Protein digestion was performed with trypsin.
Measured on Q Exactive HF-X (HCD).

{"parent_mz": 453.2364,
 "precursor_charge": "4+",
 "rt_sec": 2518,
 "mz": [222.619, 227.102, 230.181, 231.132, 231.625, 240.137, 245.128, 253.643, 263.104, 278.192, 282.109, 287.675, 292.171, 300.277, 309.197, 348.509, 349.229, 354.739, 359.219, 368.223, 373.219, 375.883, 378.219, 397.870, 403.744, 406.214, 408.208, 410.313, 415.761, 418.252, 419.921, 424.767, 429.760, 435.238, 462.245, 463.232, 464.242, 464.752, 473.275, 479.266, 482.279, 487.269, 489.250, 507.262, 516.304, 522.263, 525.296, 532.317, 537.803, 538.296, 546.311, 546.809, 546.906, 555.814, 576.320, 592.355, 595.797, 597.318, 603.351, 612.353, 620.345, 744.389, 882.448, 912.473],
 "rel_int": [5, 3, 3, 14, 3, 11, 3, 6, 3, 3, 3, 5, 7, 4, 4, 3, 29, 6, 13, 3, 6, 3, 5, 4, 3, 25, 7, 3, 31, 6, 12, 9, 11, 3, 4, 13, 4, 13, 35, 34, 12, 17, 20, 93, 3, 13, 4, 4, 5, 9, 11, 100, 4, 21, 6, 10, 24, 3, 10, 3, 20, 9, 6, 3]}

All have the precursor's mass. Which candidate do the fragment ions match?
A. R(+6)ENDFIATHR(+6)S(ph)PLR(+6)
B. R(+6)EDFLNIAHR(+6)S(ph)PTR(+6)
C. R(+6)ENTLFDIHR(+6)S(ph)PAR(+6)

C, R(+6)ENTLFDIHR(+6)S(ph)PAR(+6).

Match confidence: 99%
Explained peaks: b(4)-H2O++ = 245.13, int(FD) = 263.10, b(2) = 292.17, y(8)+++ = 348.51, y(3) = 349.23, y(6)-H3PO4++ = 359.22, a(3) = 378.22, b(3) = 406.21, y(6)++ = 408.21, y(7)-H3PO4++ = 415.76, y(4)-H3PO4 = 418.25, y(7)++ = 464.75, y(8)-H3PO4++ = 473.28, a(4) = 479.27, b(4)-H2O = 489.25, b(4) = 507.26, y(8)++ = 522.26, y(9)-H3PO4++ = 546.81, a(5) = 592.36, y(9)++ = 595.80, y(10)-H3PO4++ = 603.35, b(5) = 620.35, b(7) = 882.45